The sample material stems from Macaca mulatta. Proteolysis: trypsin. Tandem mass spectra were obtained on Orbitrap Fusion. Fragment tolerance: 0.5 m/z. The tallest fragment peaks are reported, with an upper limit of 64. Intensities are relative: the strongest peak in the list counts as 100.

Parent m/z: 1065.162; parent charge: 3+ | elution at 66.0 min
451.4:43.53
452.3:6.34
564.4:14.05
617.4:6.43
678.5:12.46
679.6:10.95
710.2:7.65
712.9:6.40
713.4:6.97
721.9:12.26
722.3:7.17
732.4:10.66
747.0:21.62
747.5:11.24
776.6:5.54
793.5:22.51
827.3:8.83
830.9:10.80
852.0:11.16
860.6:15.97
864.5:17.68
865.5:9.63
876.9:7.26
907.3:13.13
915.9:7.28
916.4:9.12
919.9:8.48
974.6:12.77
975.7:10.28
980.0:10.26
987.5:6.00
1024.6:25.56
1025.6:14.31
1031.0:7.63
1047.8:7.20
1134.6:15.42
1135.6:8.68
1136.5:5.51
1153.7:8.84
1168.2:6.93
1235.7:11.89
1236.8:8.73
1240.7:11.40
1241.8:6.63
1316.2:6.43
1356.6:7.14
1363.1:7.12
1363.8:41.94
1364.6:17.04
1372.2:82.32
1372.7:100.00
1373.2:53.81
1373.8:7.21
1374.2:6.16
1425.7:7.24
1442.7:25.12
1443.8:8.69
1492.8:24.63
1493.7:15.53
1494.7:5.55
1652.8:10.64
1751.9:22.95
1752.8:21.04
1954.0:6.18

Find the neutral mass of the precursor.
3192.464 Da, the result of (m/z minus 1.00728) times 3.

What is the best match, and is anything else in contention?
#1 (tmtpro)-LQADQNC(cam)TQEC(cam)VSDSEC(cam)ADNLK(tmtpro) (firm)

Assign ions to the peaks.
- b21²⁺, 1372.2
- y1, 451.4
- b9, 1363.8
- y6, 1024.6
- y10, 1442.7
- b10, 1492.8
- b12, 1751.9
- y4, 793.5
- b10²⁺, 747.0
- b12 iso1, 1752.8
- y5, 864.5
- b9 iso1, 1364.6
- b5, 860.6
- b10 iso1, 1493.7
- b7, 1134.6
- y6 iso1, 1025.6
- y2, 564.4
- b6, 974.6
- y3, 678.5
- y10²⁺, 721.9
- b8, 1235.7
- y8, 1240.7
- b4, 732.4
- b11, 1652.8
- y14²⁺, 980.0
- y5 iso1, 865.5
- y7, 1153.7
- b11²⁺, 827.3
- b8 iso1, 1236.8
- y10 iso1, 1443.8
- b13²⁺, 919.9
- y13²⁺, 915.9
- y10-NH3, 1425.7
- b21-H2O²⁺, 1363.1
- y8 iso1, 1241.8
- b3, 617.4
- y1 iso1, 452.3
- b14, 1954.0
- y4-NH3, 776.6